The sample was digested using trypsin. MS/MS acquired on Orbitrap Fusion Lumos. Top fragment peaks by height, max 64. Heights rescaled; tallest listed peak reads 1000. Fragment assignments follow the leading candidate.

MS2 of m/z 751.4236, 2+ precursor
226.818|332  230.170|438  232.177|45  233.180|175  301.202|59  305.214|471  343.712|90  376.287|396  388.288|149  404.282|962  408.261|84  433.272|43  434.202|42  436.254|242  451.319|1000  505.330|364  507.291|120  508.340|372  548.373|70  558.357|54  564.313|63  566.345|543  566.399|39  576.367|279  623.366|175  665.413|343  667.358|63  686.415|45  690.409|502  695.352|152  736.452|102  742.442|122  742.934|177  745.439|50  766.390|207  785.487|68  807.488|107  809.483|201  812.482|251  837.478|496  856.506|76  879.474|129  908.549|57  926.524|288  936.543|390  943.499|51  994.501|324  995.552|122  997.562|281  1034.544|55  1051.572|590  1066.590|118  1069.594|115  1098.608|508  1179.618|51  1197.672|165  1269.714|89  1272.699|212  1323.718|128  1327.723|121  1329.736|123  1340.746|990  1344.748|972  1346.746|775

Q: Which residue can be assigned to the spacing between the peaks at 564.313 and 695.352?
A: The residue mass of methionine (M) is 131.040, which matches the gap of 131.039.

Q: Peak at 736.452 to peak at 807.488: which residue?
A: Gap of 71.036 observed, consistent with residue mass 71.037 for alanine (A).

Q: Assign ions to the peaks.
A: y1 +K[+304.2071] 451.319, y2 +G 508.340, y3 +D 623.366, y4 +I 736.452, y5 +A 807.488, y7 +GM 995.552, y8 +A 1066.590, b1 +[+304.2071]-M 436.254, b2 +A 507.291, b3 +G 564.313, b4 +M 695.352, b5 +A 766.390, b6 +I 879.474, b7 +D 994.501, a1 408.261, a4 667.358, tag ion 305.214

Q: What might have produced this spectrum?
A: [+304.2071]-MAGMAIDGK[+304.2071] (prob. 99%)
Looks chimeric with: [+304.2071]-VTANFVDK[+304.2071] [z=2] - b2 505.330, y2 566.345, b3 576.367, y3 665.413, b4 690.409, y4 812.482, b5 837.478, y5 926.524, b6 936.543, y6 997.562, b7 1051.572, y7 1098.608